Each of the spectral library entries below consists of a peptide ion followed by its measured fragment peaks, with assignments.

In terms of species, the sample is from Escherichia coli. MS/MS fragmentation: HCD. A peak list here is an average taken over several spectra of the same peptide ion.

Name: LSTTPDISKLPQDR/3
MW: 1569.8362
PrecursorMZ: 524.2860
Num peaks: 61
110.072 8
115.087 8
120.081 20
125.107 8
129.102 31
130.086 12
134.993 7
136.076 20
141.066 7
147.113 11
155.118 9
157.097 8
171.076 8
171.113 9
173.129 36 a(2)
175.120 27 y(1)
178.053 13
183.113 9 b(2)-H2O
185.092 12 int. PD-CO
201.124 29 b(2)
203.103 7 int. TT
210.088 9
213.087 22 int. PD
226.119 19 int. PQ
228.098 95
262.057 7
270.144 9
272.124 8
282.145 8
284.161 7 b(3)-H2O
299.172 7
326.172 11 int. PDI
327.168 9
361.180 16
380.213 21
390.215 13
414.722 11
423.729 9
439.219 10
478.778 11 y(8)^2+
515.256 61 y(4)
536.292 8 y(9)^2+
584.819 100 y(10)^2+
591.325 12
624.300 12
628.342 24 y(5)
635.343 22 y(11)^2+
636.357 8
685.864 18 y(12)^2+
694.351 12
702.854 9
703.353 12
721.351 76
729.384 35 y(13)^2+
756.435 11 y(6)
759.414 19
823.393 31
843.472 32 y(7)
933.481 9
956.548 9 y(8)
1168.628 18 y(10)
Probability: 99%